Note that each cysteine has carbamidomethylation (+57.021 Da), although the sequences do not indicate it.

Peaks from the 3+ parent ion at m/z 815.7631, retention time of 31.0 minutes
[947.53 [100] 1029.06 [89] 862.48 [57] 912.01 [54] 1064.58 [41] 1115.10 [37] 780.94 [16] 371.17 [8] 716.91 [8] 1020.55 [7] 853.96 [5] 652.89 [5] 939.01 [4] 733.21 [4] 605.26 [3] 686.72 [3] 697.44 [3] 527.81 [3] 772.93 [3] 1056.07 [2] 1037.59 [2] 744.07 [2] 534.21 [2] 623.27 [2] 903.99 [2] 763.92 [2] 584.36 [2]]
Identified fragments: y9++ = 527.81 | y10++ = 584.36 | b6-H2O = 605.26 | b6 = 623.27 | y11++ = 652.89 | y6 = 697.44 | y12++ = 716.91 | y13++ = 780.94 | y14-NH3++ = 853.96 | y14++ = 862.48 | y15++ = 912.01 | y16-NH3++ = 939.01 | y16++ = 947.53 | y17-NH3++ = 1020.55 | y17++ = 1029.06 | y9-NH3 = 1037.59 | y18-NH3++ = 1056.07 | y18++ = 1064.58 | y19++ = 1115.10
Leading candidate: SETAYAVYQQHLSNRPVNVLR, very strong
Molecular formula: C107H169N33O33
Calculated monoisotopic mass: 2444.2561 Da
Mass error: +4.7 ppm
Matched intensity: 95%
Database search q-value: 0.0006

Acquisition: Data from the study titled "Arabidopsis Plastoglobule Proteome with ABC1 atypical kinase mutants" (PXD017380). Organism: Arabidopsis thaliana. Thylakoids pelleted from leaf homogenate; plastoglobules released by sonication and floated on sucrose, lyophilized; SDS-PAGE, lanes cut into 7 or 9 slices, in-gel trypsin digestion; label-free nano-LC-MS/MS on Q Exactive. Conditions of this sample: strain: Col-0; time: 2.5 weeks growth; medium: soil, 16 hour photoperiod. The protease used was trypsin. MS instrument: Q Exactive.